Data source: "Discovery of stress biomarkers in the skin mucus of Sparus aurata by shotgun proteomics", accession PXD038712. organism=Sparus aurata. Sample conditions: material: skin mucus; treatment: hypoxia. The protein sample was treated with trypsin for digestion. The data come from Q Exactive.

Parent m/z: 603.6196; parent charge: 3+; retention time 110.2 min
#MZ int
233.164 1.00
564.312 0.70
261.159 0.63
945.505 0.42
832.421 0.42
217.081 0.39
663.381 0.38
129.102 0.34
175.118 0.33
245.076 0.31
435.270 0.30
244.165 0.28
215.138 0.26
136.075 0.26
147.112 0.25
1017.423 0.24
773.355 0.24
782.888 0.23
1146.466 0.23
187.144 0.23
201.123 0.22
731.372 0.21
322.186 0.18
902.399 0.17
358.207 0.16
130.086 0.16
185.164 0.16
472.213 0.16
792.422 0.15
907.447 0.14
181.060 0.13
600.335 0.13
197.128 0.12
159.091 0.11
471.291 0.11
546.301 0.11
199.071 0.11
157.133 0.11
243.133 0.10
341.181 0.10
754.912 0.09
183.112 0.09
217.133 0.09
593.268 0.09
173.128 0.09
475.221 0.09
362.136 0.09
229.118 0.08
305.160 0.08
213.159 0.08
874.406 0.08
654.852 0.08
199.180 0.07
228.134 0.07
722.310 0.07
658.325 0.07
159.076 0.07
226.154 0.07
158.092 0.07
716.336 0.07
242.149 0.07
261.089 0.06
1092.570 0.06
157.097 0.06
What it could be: {"DEARPFGEDEVELFR": 0.99}
PTMs: none
Mass error: -0.4 ppm
Explained intensity: 38%
Bond coverage: 11 of 14
Protein: Zgc:158403 (zgc:158403, A0A671XXT0)
Position in protein: 360-374
Taxon: Sparus aurata
Observed mass: 1807.837 Da
Residues the ladder does not order: D1-E2, A3-R4, P5-F6
Peak identities:
ion	m/z
y1-NH3	158.092
y1	175.118
a2	217.081
b2	245.076
y2-NH3	305.160
y2	322.186
y3	435.270
b4	472.213
y4-H2O	546.301
y4	564.312
y5	663.381
b6	716.336
b7	773.355
y13++	782.888
y6	792.422
a8	874.406
b8	902.399
y7	907.447
b9	1017.423
b10	1146.466